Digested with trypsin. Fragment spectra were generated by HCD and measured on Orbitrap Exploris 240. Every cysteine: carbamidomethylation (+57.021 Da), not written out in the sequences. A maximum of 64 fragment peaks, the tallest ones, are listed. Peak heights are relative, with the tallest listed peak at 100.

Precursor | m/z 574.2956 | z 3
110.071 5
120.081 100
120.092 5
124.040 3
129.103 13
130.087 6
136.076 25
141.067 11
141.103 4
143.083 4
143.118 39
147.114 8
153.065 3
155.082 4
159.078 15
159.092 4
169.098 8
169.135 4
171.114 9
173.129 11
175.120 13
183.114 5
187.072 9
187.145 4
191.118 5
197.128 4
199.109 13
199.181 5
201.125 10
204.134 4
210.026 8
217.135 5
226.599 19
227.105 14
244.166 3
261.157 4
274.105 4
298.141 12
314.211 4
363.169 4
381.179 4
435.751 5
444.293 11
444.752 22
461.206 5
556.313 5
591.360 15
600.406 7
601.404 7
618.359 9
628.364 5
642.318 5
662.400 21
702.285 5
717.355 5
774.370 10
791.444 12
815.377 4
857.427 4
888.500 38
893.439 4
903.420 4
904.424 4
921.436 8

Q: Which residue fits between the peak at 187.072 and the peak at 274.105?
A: The step is 87.033; serine (S) has residue mass 87.032 and matches it.

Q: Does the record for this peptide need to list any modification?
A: None to report.

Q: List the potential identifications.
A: {"GESMDSLLPEAFAVVR": "firm"}

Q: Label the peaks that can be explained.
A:
y1 175.120
y4 444.293
y5 591.360
y6 662.400
y7 791.444
y8 888.500
y8++ 444.752
b2 187.072
b3 274.105
y8-H2O++ 435.751
b7-H2O 702.285
a2 159.078
internal AV-CO 143.118
internal AV 171.114
internal SL-CO 173.129
internal SL-H2O 183.114
internal PE-CO 199.109
internal SL 201.125
internal PE 227.105
internal PEA 298.141
internal SLL 314.211
F immonium 120.081

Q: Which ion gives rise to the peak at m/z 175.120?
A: At m/z 175.120 the ion is y1, which denotes the last residue (R), charge 1+.

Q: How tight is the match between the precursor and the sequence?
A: The calculated m/z comes out at 574.2907, for an error of +8.6 ppm.

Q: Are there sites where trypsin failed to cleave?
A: None present.

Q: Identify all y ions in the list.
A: y1, y4, y5, y6, y7 and y8.